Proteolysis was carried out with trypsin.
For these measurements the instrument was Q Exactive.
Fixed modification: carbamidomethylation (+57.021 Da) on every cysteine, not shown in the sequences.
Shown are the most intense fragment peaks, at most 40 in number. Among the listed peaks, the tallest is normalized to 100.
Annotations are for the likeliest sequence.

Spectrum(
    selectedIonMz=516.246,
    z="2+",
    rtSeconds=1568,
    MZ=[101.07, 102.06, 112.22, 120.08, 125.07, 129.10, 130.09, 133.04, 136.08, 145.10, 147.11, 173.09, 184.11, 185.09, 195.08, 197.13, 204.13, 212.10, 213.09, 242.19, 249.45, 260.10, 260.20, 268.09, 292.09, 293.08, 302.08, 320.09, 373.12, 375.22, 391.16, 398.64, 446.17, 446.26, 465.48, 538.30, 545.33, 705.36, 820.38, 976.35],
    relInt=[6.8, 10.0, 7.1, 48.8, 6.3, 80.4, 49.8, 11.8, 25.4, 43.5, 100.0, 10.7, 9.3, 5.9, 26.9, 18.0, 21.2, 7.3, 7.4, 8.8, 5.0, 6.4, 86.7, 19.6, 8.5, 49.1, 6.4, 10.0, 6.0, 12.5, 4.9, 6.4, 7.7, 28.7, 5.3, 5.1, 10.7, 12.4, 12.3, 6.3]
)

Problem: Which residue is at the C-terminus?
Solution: That is lysine (K).

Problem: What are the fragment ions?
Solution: 147.11 is y1, 260.20 is y2, 375.22 is y3, 446.26 is y4, 545.33 is y5, 705.36 is y6, 820.38 is y7, 212.10 is b2, 129.10 is y1-H2O, 130.09 is y1-NH3, 242.19 is y2-H2O, 195.08 is b2-NH3, 184.11 is a2, 185.09 is int PD-CO, 213.09 is int PD, 260.10 is int CV, 373.12 is int PDC, 446.17 is int DCVA, 133.04 is imm(C(cam))

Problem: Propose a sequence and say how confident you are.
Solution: NPDCVADIK
Chance of being right: 99%
Competing matches: none close

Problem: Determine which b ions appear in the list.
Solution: b2.